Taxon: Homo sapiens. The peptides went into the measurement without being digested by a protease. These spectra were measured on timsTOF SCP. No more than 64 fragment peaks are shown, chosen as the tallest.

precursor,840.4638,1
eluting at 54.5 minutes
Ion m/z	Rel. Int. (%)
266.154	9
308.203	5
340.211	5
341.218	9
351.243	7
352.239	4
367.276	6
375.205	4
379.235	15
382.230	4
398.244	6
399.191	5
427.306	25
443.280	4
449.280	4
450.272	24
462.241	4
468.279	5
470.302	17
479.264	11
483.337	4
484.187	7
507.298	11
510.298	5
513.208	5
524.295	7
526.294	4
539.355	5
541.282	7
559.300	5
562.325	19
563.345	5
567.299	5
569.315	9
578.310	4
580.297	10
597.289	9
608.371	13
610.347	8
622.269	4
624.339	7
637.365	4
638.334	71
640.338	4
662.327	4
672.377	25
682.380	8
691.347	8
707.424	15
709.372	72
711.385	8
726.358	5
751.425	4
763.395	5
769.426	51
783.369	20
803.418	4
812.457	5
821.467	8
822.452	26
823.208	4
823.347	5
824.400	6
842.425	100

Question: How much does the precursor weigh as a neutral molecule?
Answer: The calculation (m/z − 1.00728) × 1 returns 839.457 Da.

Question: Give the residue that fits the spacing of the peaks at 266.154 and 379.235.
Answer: A residue mass of 113.084, that of leucine or isoleucine (L/I), matches the observed gap of 113.081.

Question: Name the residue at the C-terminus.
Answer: Leucine or isoleucine (L/I).

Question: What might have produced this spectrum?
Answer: APPLAGMAI (99%)

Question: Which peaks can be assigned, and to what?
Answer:
709.372,b8
638.334,b7
769.426,y8
822.452,precursor-H2O
672.377,y7
450.272,b5
379.235,b4
507.298,b6
266.154,b3
610.347,a7
541.282,internal PLAGMA
351.243,a4
308.203,internal PPL
567.299,internal PPLAGM
462.241,y5

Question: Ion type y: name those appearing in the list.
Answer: y5, y7 and y8.

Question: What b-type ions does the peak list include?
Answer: b3, b4, b5, b6, b7 and b8.